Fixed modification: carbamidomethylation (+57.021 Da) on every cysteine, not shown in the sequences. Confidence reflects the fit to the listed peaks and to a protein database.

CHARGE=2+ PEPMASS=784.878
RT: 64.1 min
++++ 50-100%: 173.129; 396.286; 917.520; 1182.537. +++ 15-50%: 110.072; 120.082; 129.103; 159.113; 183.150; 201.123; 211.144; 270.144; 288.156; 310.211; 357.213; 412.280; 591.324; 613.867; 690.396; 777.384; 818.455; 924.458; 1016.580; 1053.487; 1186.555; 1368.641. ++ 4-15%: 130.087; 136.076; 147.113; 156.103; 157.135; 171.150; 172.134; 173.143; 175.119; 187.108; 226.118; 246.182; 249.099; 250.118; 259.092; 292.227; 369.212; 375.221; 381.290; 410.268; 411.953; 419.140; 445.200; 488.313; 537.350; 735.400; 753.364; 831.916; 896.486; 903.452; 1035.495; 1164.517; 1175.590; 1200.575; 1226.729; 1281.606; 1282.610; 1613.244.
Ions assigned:
147.113,y1 +K
246.182,y2 +V
375.221,y3 +E
488.313,y4 +I
777.384,y6 +CE
924.458,y7 +F
1053.487,y8 +E
1182.537,y9 +E
1281.606,y10 +V
1368.641,y11 +S
201.123,b2 +SI
288.156,b3 +S
129.103,y1-H2O
130.087,y1-NH3
357.213,y3-H2O
270.144,b3-H2O
369.212,b4-H2O
173.129,a2
159.113,SV-CO internal
187.108,SV internal
259.092,EE internal
120.082,immonium F
1282.610,y10 13C
Leading candidate: SISVEEFCEIEVK
Conf.: 99%
Other possibilities: none in contention
Mods: only the fixed ones; Molecular formula: C68H109N15O25S; Monoisotopic mass: 1567.7440 Da; Matched intensity: 47%; Bond coverage: 10 of 12; Source protein: Probable helicase senataxin (SETX, Q7Z333); Taxon: Homo sapiens; Observed mass: 1567.741 Da

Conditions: Sampled organism(s): Homo sapiens. Experimental condition: strain: U2OS; treatment: hydroxyurea; time: 2 h; extract: His10-SUMO-2 conjugate purification (denaturing). Digestion protease: trypsin. Precursor fragmentation: HCD.